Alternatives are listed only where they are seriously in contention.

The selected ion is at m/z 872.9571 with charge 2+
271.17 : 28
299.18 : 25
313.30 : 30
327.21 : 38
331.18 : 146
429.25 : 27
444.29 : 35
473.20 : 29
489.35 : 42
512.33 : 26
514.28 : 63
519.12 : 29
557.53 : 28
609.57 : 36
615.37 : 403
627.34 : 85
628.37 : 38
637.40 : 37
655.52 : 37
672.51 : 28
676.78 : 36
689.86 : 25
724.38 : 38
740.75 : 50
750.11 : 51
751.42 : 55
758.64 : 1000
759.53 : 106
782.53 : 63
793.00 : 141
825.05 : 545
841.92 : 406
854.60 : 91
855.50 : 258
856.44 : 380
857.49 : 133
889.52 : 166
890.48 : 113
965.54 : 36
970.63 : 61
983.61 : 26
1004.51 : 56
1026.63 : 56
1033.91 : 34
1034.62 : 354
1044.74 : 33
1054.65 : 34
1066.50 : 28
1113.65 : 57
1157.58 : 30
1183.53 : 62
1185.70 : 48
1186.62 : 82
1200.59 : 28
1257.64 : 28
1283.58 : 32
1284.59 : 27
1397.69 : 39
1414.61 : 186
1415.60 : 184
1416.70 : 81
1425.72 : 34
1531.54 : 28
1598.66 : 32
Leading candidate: NDLRIEDGISSTLPSK (0.99)
Elemental formula: C73H125N21O28; Theoretical neutral mass: 1743.9003 Da; Precursor mass error: -0.4 ppm; Intensity explained: 42%; Cleavages seen: 9 of 15; Protein: Leucine zipper protein 1 (LUZP1, Q86V48); Position in protein: 238-253; Observed mass: 1743.900 Da; Order not shown by the fragments: N1-D2, L3-E6, G8-I9, P14-S15
Peak identities:
m/z 331.18: y3
m/z 444.29: y4
m/z 889.52: y9
m/z 1004.51: y10
m/z 758.64: y14^2
m/z 856.44: b7
m/z 1026.63: b9
m/z 1113.65: b10
m/z 1200.59: b11
m/z 1414.61: b13
m/z 1598.66: b15
m/z 313.30: y3-H2O
m/z 724.38: b6-NH3
m/z 1183.53: b11-NH3
m/z 1283.58: b12-H2O
m/z 1397.69: b13-NH3
m/z 857.49: b7 13C
m/z 890.48: y9 13C
m/z 1415.60: b13 13C

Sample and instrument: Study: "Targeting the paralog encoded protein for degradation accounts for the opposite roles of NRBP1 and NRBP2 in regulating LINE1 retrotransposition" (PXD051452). The sample analysed here came from Homo sapiens. Digestion protease: trypsin. MS2 resolution: low (0.5 m/z tolerance).